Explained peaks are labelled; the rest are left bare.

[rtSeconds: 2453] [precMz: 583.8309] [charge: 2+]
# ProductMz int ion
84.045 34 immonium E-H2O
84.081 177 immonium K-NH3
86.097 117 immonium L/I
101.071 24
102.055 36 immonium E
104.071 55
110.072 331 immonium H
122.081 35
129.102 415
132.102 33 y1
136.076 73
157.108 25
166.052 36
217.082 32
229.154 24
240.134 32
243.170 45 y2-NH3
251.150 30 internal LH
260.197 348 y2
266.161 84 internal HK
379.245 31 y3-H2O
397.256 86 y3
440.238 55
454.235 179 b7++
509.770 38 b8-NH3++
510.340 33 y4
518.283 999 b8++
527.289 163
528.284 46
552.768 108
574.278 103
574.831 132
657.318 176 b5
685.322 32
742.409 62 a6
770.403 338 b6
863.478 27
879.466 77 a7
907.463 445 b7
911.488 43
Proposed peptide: REIEELHKL 0.99
Modifications: none
Formula: C51H87N15O16
Calculated monoisotopic mass: 1165.6455 Da
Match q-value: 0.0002
Species: Homo sapiens
Observed mass: 1165.647 Da
Residues the ladder does not order: R1-E5

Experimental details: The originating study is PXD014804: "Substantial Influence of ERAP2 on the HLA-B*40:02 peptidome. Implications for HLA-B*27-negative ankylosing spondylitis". The biological material was derived from Homo sapiens. Experimental condition: strain: HMy2.C1R transfected with HLA-B*40:02; material: B lymphoblastoid cells; extract: HLA class I-bound peptides (W6/32 immunoaffinity, acid elution). The spectra come from peptides that were not subjected to protease digestion. Data were collected with HCD fragmentation on Q Exactive.